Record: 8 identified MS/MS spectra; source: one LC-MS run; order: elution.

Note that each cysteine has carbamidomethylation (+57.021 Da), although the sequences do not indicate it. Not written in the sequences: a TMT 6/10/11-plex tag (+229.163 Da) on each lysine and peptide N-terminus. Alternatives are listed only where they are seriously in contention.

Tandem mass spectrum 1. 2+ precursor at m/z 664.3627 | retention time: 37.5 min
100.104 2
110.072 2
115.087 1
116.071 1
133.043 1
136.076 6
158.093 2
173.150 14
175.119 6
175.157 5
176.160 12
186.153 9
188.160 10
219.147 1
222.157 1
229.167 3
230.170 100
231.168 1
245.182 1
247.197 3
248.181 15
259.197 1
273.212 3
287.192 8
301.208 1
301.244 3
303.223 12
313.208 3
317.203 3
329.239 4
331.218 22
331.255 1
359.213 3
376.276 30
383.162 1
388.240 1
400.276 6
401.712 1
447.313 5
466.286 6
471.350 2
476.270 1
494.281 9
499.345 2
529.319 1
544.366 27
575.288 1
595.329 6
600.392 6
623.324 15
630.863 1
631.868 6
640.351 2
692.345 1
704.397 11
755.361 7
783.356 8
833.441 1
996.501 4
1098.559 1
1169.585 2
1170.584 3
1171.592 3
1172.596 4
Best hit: TYECPAK with an M+1 precursor (99%)
Formula: C53[13C]8H97N11[15N]2O17S
Explained intensity: 62%
Protein match: SAM domain-containing protein (EMIHUDRAFT_431858, R1G1I5)
Observed mass: 1326.711 Da (M+1 peak)
Peak assignments:
100.104 2 n/a
110.072 2 n/a
115.087 1 n/a
116.071 1 n/a
133.043 1 immonium C(cam)
136.076 6 immonium Y
158.093 2 n/a
173.150 14 n/a
175.119 6 n/a
175.157 5 n/a
176.160 12 n/a
186.153 9 n/a
188.160 10 n/a
219.147 1 n/a
222.157 1 n/a
229.167 3 n/a
230.170 100 whole tag
231.168 1 n/a
245.182 1 n/a
247.197 3 n/a
248.181 15 n/a
259.197 1 n/a
273.212 3 n/a
287.192 8 n/a
301.208 1 n/a
301.244 3 n/a
303.223 12 a1
313.208 3 n/a
317.203 3 n/a
329.239 4 n/a
331.218 22 b1
331.255 1 n/a
359.213 3 n/a
376.276 30 y1
383.162 1 n/a
388.240 1 n/a
400.276 6 n/a
401.712 1 n/a
447.313 5 y2
466.286 6 a2
471.350 2 n/a
476.270 1 b2-H2O
494.281 9 b2
499.345 2 n/a
529.319 1 n/a
544.366 27 y3
575.288 1 n/a
595.329 6 a3
600.392 6 n/a
623.324 15 b3
630.863 1 n/a
631.868 6 n/a
640.351 2 n/a
692.345 1 n/a
704.397 11 y4
755.361 7 a4
783.356 8 b4
833.441 1 y5
996.501 4 y6
1098.559 1 n/a
1169.585 2 n/a
1170.584 3 n/a
1171.592 3 n/a
1172.596 4 n/a

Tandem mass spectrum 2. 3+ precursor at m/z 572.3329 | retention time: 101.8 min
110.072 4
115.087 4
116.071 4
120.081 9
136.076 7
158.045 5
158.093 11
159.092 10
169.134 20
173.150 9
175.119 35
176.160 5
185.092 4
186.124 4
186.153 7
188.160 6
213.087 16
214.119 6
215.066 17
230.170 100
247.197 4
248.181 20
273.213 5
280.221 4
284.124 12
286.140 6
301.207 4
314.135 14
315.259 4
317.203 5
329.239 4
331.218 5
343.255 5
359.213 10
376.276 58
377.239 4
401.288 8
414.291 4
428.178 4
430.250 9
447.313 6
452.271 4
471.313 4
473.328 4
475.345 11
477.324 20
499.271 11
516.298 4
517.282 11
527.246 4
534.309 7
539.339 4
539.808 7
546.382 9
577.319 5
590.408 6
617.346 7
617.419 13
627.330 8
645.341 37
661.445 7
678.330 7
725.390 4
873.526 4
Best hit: EASQPVPDALTK with an M+1 precursor (99%)
Formula: C70[13C]8H130N16[15N]2O24
Explained intensity: 45%
Observed mass: 1713.977 Da (M+1 peak)
Peak assignments:
110.072 4 n/a
115.087 4 n/a
116.071 4 n/a
120.081 9 n/a
136.076 7 n/a
158.045 5 n/a
158.093 11 n/a
159.092 10 n/a
169.134 20 n/a
173.150 9 n/a
175.119 35 n/a
176.160 5 n/a
185.092 4 n/a
186.124 4 n/a
186.153 7 n/a
188.160 6 n/a
213.087 16 n/a
214.119 6 n/a
215.066 17 n/a
230.170 100 whole tag
247.197 4 n/a
248.181 20 n/a
273.213 5 n/a
280.221 4 n/a
284.124 12 internal PDA
286.140 6 n/a
301.207 4 n/a
314.135 14 n/a
315.259 4 n/a
317.203 5 n/a
329.239 4 n/a
331.218 5 a1
343.255 5 n/a
359.213 10 b1
376.276 58 y1
377.239 4 n/a
401.288 8 n/a
414.291 4 n/a
428.178 4 n/a
430.250 9 b2
447.313 6 n/a
452.271 4 n/a
471.313 4 n/a
473.328 4 n/a
475.345 11 n/a
477.324 20 y2
499.271 11 b3-H2O
516.298 4 n/a
517.282 11 b3
527.246 4 n/a
534.309 7 n/a
539.339 4 n/a
539.808 7 n/a
546.382 9 n/a
577.319 5 n/a
590.408 6 y3
617.346 7 a4
617.419 13 n/a
627.330 8 b4-H2O
645.341 37 b4
661.445 7 y4
678.330 7 n/a
725.390 4 n/a
873.526 4 y6

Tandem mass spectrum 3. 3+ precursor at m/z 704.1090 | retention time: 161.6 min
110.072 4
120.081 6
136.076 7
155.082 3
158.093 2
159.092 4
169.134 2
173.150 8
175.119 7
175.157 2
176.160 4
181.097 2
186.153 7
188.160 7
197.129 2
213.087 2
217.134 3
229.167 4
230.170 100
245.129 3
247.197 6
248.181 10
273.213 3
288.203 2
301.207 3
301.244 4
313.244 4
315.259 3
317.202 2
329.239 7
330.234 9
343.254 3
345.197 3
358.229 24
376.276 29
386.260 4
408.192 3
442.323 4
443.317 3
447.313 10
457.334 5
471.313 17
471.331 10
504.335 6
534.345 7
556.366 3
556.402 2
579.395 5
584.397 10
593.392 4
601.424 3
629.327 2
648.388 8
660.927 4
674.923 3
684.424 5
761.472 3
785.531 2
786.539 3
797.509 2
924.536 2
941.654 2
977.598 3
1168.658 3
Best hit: QLIKPFYINSAK with an M+1 precursor (99%)
Formula: C92[13C]12H168N19[15N]3O23
Explained intensity: 61%
Observed mass: 2109.305 Da (M+1 peak)
Peak assignments:
110.072 4 n/a
120.081 6 immonium F
136.076 7 immonium Y
155.082 3 n/a
158.093 2 n/a
159.092 4 n/a
169.134 2 n/a
173.150 8 n/a
175.119 7 n/a
175.157 2 n/a
176.160 4 n/a
181.097 2 n/a
186.153 7 n/a
188.160 7 n/a
197.129 2 n/a
213.087 2 n/a
217.134 3 n/a
229.167 4 n/a
230.170 100 whole tag
245.129 3 n/a
247.197 6 n/a
248.181 10 n/a
273.213 3 n/a
288.203 2 n/a
301.207 3 n/a
301.244 4 n/a
313.244 4 n/a
315.259 3 n/a
317.202 2 n/a
329.239 7 n/a
330.234 9 a1
343.254 3 n/a
345.197 3 n/a
358.229 24 b1
376.276 29 y1
386.260 4 n/a
408.192 3 internal PFY
442.323 4 n/a
443.317 3 a2
447.313 10 y2
457.334 5 n/a
471.313 17 b2
471.331 10 b4(2+)
504.335 6 n/a
534.345 7 y3
556.366 3 n/a
556.402 2 a3
579.395 5 n/a
584.397 10 b3
593.392 4 b6(2+)
601.424 3 n/a
629.327 2 n/a
648.388 8 y4
660.927 4 n/a
674.923 3 b7(2+)
684.424 5 n/a
761.472 3 y5
785.531 2 n/a
786.539 3 n/a
797.509 2 n/a
924.536 2 y6
941.654 2 b4
977.598 3 n/a
1168.658 3 y8

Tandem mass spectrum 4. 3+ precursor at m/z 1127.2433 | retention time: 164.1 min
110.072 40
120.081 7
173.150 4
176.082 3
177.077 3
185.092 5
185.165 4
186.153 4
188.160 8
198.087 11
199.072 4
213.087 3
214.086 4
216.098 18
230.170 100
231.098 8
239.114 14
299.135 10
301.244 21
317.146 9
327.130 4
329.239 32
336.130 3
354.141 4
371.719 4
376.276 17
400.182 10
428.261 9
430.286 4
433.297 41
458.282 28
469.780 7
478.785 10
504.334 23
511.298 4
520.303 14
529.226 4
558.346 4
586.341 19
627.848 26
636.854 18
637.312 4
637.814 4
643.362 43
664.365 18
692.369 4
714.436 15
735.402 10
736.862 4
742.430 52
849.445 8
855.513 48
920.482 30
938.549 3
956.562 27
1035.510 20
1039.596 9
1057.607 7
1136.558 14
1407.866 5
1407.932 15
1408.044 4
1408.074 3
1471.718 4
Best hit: VEQGVITTNTEVIFM(ox)PTHTDANACAGK with an M+1 precursor (99%)
Formula: C139[13C]8H238N36[15N]2O48S2
Explained intensity: 80%
Observed mass: 3378.708 Da (M+1 peak)
Peak assignments:
110.072 40 immonium H
120.081 7 immonium F
173.150 4 n/a
176.082 3 n/a
177.077 3 n/a
185.092 5 n/a
185.165 4 n/a
186.153 4 n/a
188.160 8 n/a
198.087 11 internal TN-H2O
199.072 4 n/a
213.087 3 internal TE-H2O
214.086 4 n/a
216.098 18 internal TN
230.170 100 whole tag
231.098 8 internal TE
239.114 14 internal TH
299.135 10 internal TTN-H2O
301.244 21 a1
317.146 9 internal TTN
327.130 4 n/a
329.239 32 b1
336.130 3 internal HTD-H2O
354.141 4 internal HTD
371.719 4 n/a
376.276 17 y1
400.182 10 n/a
428.261 9 n/a
430.286 4 a2
433.297 41 y2
458.282 28 b2
469.780 7 n/a
478.785 10 n/a
504.334 23 y3
511.298 4 n/a
520.303 14 n/a
529.226 4 n/a
558.346 4 a3
586.341 19 b3
627.848 26 n/a
636.854 18 n/a
637.312 4 y10(2+)
637.814 4 y10(2+) M+1
643.362 43 b4
664.365 18 y4
692.369 4 n/a
714.436 15 a5
735.402 10 y5
736.862 4 n/a
742.430 52 b5
849.445 8 y6
855.513 48 b6
920.482 30 y7
938.549 3 b7-H2O
956.562 27 b7
1035.510 20 y8
1039.596 9 b8-H2O
1057.607 7 b8
1136.558 14 y9
1407.866 5 n/a
1407.932 15 n/a
1408.044 4 n/a
1408.074 3 n/a
1471.718 4 y12

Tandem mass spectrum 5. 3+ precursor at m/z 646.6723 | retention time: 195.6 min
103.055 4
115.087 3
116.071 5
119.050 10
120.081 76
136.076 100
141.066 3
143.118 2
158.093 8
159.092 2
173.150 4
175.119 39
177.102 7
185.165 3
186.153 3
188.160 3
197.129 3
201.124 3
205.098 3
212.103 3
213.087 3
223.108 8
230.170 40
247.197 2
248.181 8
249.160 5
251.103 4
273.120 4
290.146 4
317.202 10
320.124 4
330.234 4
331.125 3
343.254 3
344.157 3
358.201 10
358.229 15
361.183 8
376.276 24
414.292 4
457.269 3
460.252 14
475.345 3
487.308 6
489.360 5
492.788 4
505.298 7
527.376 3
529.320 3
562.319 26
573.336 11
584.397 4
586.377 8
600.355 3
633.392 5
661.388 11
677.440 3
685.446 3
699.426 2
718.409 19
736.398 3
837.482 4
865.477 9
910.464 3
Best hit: QFGVGFYSSYLVADR (99%)
Formula: C88[13C]4H133N20[15N]O25
Explained intensity: 72%
Observed mass: 1936.995 Da
Peak assignments:
103.055 4 n/a
115.087 3 n/a
116.071 5 n/a
119.050 10 n/a
120.081 76 immonium F
136.076 100 immonium Y
141.066 3 n/a
143.118 2 n/a
158.093 8 y1-NH3
159.092 2 n/a
173.150 4 n/a
175.119 39 y1
177.102 7 internal FG-CO
185.165 3 n/a
186.153 3 n/a
188.160 3 n/a
197.129 3 n/a
201.124 3 n/a
205.098 3 internal FG
212.103 3 n/a
213.087 3 n/a
223.108 8 internal YS-CO
230.170 40 whole tag
247.197 2 n/a
248.181 8 n/a
249.160 5 n/a
251.103 4 internal YS
273.120 4 y2-NH3
290.146 4 y2
317.202 10 n/a
320.124 4 n/a
330.234 4 a1
331.125 3 n/a
343.254 3 n/a
344.157 3 y3-NH3
358.201 10 n/a
358.229 15 b1
361.183 8 y3
376.276 24 n/a
414.292 4 n/a
457.269 3 n/a
460.252 14 y4
475.345 3 n/a
487.308 6 n/a
489.360 5 n/a
492.788 4 n/a
505.298 7 b2
527.376 3 n/a
529.320 3 n/a
562.319 26 b3
573.336 11 y5
584.397 4 n/a
586.377 8 n/a
600.355 3 n/a
633.392 5 a4
661.388 11 b4
677.440 3 n/a
685.446 3 n/a
699.426 2 n/a
718.409 19 b5
736.398 3 y6
837.482 4 a6
865.477 9 b6
910.464 3 y8

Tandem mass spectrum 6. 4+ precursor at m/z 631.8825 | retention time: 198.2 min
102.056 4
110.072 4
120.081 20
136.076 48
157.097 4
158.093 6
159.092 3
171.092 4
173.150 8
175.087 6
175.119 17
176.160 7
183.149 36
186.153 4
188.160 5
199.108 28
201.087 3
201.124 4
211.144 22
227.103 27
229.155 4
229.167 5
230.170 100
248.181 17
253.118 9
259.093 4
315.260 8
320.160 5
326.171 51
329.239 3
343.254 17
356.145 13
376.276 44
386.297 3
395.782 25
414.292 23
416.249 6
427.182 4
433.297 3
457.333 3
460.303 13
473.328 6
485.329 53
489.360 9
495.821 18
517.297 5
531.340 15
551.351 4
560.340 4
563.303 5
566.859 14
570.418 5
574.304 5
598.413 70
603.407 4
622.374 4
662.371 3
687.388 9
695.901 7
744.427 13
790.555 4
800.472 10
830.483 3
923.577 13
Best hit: LAALPLDLPEEAAAEGKK with an M+1 precursor (99%)
Formula: C106[13C]12H198N23[15N]3O33
Explained intensity: 59%
Observed mass: 2523.501 Da (M+1 peak)
Peak assignments:
102.056 4 immonium E
110.072 4 n/a
120.081 20 n/a
136.076 48 n/a
157.097 4 n/a
158.093 6 n/a
159.092 3 n/a
171.092 4 n/a
173.150 8 n/a
175.087 6 n/a
175.119 17 n/a
176.160 7 n/a
183.149 36 n/a
186.153 4 n/a
188.160 5 n/a
199.108 28 n/a
201.087 3 n/a
201.124 4 n/a
211.144 22 n/a
227.103 27 n/a
229.155 4 n/a
229.167 5 n/a
230.170 100 whole tag
248.181 17 n/a
253.118 9 n/a
259.093 4 n/a
315.260 8 a1
320.160 5 n/a
326.171 51 internal PLD
329.239 3 n/a
343.254 17 b1
356.145 13 internal PEE
376.276 44 y1
386.297 3 a2
395.782 25 y3(2+)
414.292 23 b2
416.249 6 n/a
427.182 4 internal PEEA
433.297 3 n/a
457.333 3 a3
460.303 13 y4(2+)
473.328 6 n/a
485.329 53 b3
489.360 9 n/a
495.821 18 y5(2+)
517.297 5 n/a
531.340 15 y6(2+)
551.351 4 n/a
560.340 4 n/a
563.303 5 n/a
566.859 14 y7(2+)
570.418 5 a4
574.304 5 n/a
598.413 70 b4
603.407 4 n/a
622.374 4 y8-H2O(2+)
662.371 3 n/a
687.388 9 y9-NH3(2+)
695.901 7 y9(2+)
744.427 13 y10(2+)
790.555 4 y3
800.472 10 n/a
830.483 3 n/a
923.577 13 b7

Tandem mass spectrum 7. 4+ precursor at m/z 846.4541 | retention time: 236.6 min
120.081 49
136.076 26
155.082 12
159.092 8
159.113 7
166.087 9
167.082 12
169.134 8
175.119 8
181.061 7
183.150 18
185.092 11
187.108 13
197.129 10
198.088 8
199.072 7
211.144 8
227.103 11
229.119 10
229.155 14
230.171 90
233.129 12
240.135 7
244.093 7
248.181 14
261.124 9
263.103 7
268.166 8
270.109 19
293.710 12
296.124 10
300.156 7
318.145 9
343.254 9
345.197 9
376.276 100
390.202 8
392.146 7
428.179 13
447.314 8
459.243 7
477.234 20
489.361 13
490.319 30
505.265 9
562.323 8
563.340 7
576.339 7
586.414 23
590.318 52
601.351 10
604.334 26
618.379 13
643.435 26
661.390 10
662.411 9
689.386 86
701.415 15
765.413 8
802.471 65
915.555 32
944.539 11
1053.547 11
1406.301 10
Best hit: CSLVLIPSENFASQSVLDALGSVM(ox)QNK with an M+1 precursor (90%)
Formula: C141[13C]8H247N35[15N]2O47S2
Explained intensity: 63%
Observed mass: 3381.787 Da (M+1 peak)
Peak assignments:
120.081 49 immonium F
136.076 26 n/a
155.082 12 n/a
159.092 8 n/a
159.113 7 internal SV-CO
166.087 9 n/a
167.082 12 internal PS-H2O
169.134 8 n/a
175.119 8 n/a
181.061 7 n/a
183.150 18 internal IP-CO
185.092 11 internal PS
187.108 13 internal SV
197.129 10 n/a
198.088 8 n/a
199.072 7 n/a
211.144 8 internal IP
227.103 11 n/a
229.119 10 internal LD
229.155 14 n/a
230.171 90 whole tag
233.129 12 n/a
240.135 7 n/a
244.093 7 internal EN
248.181 14 n/a
261.124 9 n/a
263.103 7 n/a
268.166 8 n/a
270.109 19 n/a
293.710 12 n/a
296.124 10 n/a
300.156 7 internal LDA
318.145 9 n/a
343.254 9 n/a
345.197 9 n/a
376.276 100 y1
390.202 8 b1
392.146 7 n/a
428.179 13 internal PSEN
447.314 8 n/a
459.243 7 n/a
477.234 20 b2
489.361 13 n/a
490.319 30 y2
505.265 9 n/a
562.323 8 a3
563.340 7 n/a
576.339 7 n/a
586.414 23 n/a
590.318 52 b3
601.351 10 y3-NH3
604.334 26 n/a
618.379 13 y3
643.435 26 n/a
661.390 10 a4
662.411 9 n/a
689.386 86 b4
701.415 15 y4-CH4SO
765.413 8 y4
802.471 65 b5
915.555 32 b6
944.539 11 y7-CH4SO
1053.547 11 n/a
1406.301 10 n/a

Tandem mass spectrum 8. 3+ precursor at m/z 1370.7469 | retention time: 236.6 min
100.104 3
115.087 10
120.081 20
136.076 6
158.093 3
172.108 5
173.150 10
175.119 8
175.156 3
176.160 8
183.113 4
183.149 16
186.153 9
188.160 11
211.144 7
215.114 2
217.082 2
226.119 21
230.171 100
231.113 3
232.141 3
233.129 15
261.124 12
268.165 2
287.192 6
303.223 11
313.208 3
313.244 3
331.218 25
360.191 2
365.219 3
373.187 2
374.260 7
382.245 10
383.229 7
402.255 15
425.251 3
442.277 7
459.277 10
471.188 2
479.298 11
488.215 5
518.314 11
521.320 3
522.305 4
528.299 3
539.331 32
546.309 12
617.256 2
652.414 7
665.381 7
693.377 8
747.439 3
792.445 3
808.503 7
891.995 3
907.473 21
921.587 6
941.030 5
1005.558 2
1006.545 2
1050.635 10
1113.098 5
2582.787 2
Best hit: TAGSFVDVTGKPYVEVDTFVPQFDEIGVLPPIGR with an M+2 precursor (99%)
Formula: C185[13C]8H297N41[15N]2O55
Explained intensity: 79%
Observed mass: 4109.219 Da (M+2 peak)
Peak assignments:
100.104 3 n/a
115.087 10 n/a
120.081 20 immonium F
136.076 6 immonium Y
158.093 3 y1-NH3
172.108 5 n/a
173.150 10 n/a
175.119 8 y1
175.156 3 n/a
176.160 8 n/a
183.113 4 n/a
183.149 16 internal LP-CO
186.153 9 n/a
188.160 11 n/a
211.144 7 internal LP
215.114 2 y2-NH3
217.082 2 internal DT
226.119 21 internal PQ
230.171 100 whole tag
231.113 3 n/a
232.141 3 y2
233.129 15 internal PY-CO
261.124 12 internal PY
268.165 2 internal PIG
287.192 6 n/a
303.223 11 a1
313.208 3 n/a
313.244 3 n/a
331.218 25 b1
360.191 2 internal PYV
365.219 3 internal PPIG
373.187 2 internal PQF
374.260 7 a2
382.245 10 n/a
383.229 7 n/a
402.255 15 b2
425.251 3 y4-NH3
442.277 7 y4
459.277 10 b3
471.188 2 n/a
479.298 11 n/a
488.215 5 internal PQFD
518.314 11 a4
521.320 3 n/a
522.305 4 y5-NH3
528.299 3 b4-H2O
539.331 32 y5
546.309 12 b4
617.256 2 internal PQFDE
652.414 7 y6
665.381 7 a5
693.377 8 b5
747.439 3 n/a
792.445 3 b6
808.503 7 y8
891.995 3 n/a
907.473 21 b7
921.587 6 y9
941.030 5 b14(2+)
1005.558 2 b15(2+)
1006.545 2 b8
1050.635 10 y10
1113.098 5 n/a
2582.787 2 n/a

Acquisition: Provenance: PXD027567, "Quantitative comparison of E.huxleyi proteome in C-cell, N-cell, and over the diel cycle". The sample material stems from Emiliania huxleyi. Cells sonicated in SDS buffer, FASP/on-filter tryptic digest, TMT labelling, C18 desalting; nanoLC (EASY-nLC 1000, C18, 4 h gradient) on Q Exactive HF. Cleavage enzyme: trypsin. MS instrument: Q Exactive HF | fragmentation: HCD.